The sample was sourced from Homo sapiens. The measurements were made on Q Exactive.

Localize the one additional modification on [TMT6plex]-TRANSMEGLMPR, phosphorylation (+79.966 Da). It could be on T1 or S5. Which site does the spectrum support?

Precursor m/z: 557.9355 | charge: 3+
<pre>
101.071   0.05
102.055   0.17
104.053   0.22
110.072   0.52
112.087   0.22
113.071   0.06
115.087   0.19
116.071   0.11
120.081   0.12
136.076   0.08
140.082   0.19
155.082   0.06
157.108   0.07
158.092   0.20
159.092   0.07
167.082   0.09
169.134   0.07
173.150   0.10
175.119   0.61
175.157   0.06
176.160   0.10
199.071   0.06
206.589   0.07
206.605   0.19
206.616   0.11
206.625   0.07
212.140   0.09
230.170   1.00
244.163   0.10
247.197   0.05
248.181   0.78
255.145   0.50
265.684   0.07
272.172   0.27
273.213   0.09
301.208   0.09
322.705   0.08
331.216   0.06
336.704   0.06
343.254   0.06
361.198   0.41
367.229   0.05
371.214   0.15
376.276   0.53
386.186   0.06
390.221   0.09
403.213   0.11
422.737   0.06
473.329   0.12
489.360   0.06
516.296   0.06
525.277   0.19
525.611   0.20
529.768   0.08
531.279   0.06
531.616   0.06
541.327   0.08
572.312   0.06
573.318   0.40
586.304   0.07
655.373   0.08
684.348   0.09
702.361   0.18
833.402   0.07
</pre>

Modified at S5: [TMT6plex]-TRANS[Phospho]MEGLMPR. Supporting ion data: b2++ at 244.163, b1+ at 331.216 and b4++ at 336.704. Fit: S5, not T1.

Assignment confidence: 99%
Fragment annotation: 102.055 = immonium E, 104.053 = immonium M, 112.087 = immonium R-NH3, 157.108 = y1-H2O+, 158.092 = y1-NH3+, 175.119 = y1+, 230.170 = whole tag, 244.163 = b2++, 255.145 = y2-NH3+, 272.172 = y2+, 331.216 = b1+, 336.704 = b4++, 371.214 = b5-H3PO4++, 386.186 = y3-NH3+, 403.213 = y3+, 516.296 = y4+, 525.277 = p-H3PO4+++, 525.611 = p-H3PO4+++ 13C, 529.768 = b8-H3PO4++, 541.327 = b3-NH3+, 573.318 = y5+, 586.304 = b9-H3PO4++, 655.373 = b4-NH3+, 684.348 = y6-H2O+, 702.361 = y6+, 833.402 = y7+